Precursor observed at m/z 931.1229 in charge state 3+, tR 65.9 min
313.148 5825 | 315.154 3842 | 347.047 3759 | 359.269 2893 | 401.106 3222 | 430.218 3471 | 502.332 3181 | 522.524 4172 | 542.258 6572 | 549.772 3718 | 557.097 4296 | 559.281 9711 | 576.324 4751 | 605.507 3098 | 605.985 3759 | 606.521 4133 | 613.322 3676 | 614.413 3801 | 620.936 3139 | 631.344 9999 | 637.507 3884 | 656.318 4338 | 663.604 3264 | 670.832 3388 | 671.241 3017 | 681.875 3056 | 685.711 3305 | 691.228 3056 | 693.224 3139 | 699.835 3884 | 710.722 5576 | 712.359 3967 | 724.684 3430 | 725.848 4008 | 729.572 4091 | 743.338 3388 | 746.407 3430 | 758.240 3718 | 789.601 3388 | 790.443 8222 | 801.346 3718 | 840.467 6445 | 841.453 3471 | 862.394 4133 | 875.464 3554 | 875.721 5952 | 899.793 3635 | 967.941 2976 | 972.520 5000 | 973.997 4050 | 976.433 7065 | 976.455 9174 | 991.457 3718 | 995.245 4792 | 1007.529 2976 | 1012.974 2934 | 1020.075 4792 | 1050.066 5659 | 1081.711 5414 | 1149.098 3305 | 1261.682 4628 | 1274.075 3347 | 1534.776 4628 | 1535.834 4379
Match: (+57.02)-APSVFPLAPC(+57.02)C(+57.02)GDTPSSTVTLGC(+57.02)LVK (outside chance, 30%)
Peaks accounted for: 359.269 [y3 +LVK], 576.324 [y5 +GC(+57.02)], 790.443 [y7 +TL], 1261.682 [y12], 631.344 [y12^2+], 681.875 [y13^2+ +T], 1534.776 [y15 +GD], 976.455 [y18^2+ +PC(+57.02)C(+57.02)], 313.148 [b3 +(+57.02)-APS], 559.281 [b5 +VF], 840.467 [b8 +PLA], 967.941 [y18-NH3^2+]

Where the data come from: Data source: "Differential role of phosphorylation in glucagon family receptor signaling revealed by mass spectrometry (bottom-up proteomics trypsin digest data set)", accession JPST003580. Species sampled: Homo sapiens. The sample: strain: FreeStyle 293-F; material: cells; treatment: vehicle (DMSO); time: 10 min. The sample was digested using trypsin.